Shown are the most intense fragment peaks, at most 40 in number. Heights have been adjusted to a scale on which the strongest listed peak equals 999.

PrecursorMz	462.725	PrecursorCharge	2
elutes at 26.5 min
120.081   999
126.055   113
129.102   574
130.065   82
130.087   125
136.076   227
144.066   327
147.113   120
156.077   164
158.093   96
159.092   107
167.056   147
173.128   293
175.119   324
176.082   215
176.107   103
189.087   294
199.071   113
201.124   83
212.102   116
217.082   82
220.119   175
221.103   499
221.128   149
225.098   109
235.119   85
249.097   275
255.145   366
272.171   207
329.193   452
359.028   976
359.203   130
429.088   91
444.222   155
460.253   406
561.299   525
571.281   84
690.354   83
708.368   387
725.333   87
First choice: DTFTTSPR
Posterior probability: 0.99
Modified residues: none; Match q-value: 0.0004; Measured neutral mass: 923.435 Da; Order not fixed by the main ion series: D1-T2
Identified fragments:
ion	m/z
y1	175.119
y2	272.171
y3	359.203
y4	460.253
y5	561.299
y6	708.368
b2	217.082
y1-NH3	158.093
y2-NH3	255.145
y6-H2O	690.354
b2-H2O	199.071
a2	189.087
imm F	120.081

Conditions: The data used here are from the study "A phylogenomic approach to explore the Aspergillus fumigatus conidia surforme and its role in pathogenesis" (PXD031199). Recorded for this sample: material: conidial surface peptides (trypsin shaving); medium: potato dextrose agar. The proteins were cleaved with trypsin. Acquired on Q Exactive HF.